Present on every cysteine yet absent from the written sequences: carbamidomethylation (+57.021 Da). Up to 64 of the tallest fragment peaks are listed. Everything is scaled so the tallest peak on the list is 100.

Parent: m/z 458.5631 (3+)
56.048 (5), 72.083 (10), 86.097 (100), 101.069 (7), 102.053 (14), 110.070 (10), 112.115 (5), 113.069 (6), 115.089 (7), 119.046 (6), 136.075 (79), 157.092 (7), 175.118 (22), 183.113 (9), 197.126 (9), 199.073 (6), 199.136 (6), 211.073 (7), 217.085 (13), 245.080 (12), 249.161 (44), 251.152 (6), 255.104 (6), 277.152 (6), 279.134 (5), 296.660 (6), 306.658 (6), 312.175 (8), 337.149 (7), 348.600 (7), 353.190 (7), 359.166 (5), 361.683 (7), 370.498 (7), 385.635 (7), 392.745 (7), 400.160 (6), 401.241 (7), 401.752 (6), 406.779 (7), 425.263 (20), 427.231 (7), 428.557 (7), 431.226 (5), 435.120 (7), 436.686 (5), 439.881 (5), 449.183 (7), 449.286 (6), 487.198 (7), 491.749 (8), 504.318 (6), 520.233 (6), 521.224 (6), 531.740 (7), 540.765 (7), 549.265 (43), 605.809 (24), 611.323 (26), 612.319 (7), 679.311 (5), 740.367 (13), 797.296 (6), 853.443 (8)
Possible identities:
1) YLDEIEGELHR, almost certain, 99%
Modifications: none
Chemical formula: C60H92N16O21
Explained intensity: 57%
Bonds covered: 9 of 10
Neutral mass: 1372.667 Da
Order not fixed by the main ion series: G7-E8
Fragment ions:
175.118: y1
312.175: y2
425.263: y3
611.323: y5
740.367: y6
853.443: y7
427.231: y7^2
491.749: y8^2
549.265: y9^2
605.809: y10^2
277.152: b2
521.224: b4
361.683: y6-18^2
249.161: a2
86.097: imm. L/I
110.070: imm. H
136.075: imm. Y

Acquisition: The material is from Haloferax mediterranei ATCC 33500. Experimental condition: strain: R-4 (ATCC 33500); material: membrane fraction (detergent micelles); genotype: wild type; treatment: anaerobic with 50 mM nitrate (denitrifying); time: 6 days anaerobic incubation; medium: 20% salt water with 0.5% yeast extract; extract: Triton X-100 solubilised membrane proteins; method: reversed-phase peptide LC, positive ESI QTOF, Auto MS/MS. Protease: trypsin. Acquired with CID fragmentation.